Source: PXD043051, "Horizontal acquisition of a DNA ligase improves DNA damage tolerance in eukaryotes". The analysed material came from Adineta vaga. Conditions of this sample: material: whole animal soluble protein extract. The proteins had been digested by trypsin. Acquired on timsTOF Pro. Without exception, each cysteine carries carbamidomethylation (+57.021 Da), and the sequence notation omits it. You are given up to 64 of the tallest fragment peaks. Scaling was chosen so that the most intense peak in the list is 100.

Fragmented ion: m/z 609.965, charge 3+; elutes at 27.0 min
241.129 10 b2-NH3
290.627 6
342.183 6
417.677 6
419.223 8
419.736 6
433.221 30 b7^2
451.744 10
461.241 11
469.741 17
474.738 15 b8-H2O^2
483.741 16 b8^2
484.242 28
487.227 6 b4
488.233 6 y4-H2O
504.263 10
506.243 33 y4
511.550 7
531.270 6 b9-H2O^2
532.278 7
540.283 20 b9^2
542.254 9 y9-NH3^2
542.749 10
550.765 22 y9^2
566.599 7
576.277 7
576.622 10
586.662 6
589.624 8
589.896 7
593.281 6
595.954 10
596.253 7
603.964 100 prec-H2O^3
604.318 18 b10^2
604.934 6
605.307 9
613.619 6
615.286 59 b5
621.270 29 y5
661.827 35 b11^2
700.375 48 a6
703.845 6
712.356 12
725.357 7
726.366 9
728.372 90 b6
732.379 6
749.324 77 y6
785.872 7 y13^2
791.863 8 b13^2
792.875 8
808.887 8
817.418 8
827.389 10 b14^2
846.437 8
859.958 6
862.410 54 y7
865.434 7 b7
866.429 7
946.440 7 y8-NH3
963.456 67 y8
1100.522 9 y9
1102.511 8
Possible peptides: {"TRDNQIHTLQDEMAR": "99%"}
Modifications: none
Elemental formula: C73H122N26O27S
Calculated monoisotopic mass: 1826.8693 Da
Intensity explained: 72%
Backbone bonds with an ion: 11 of 14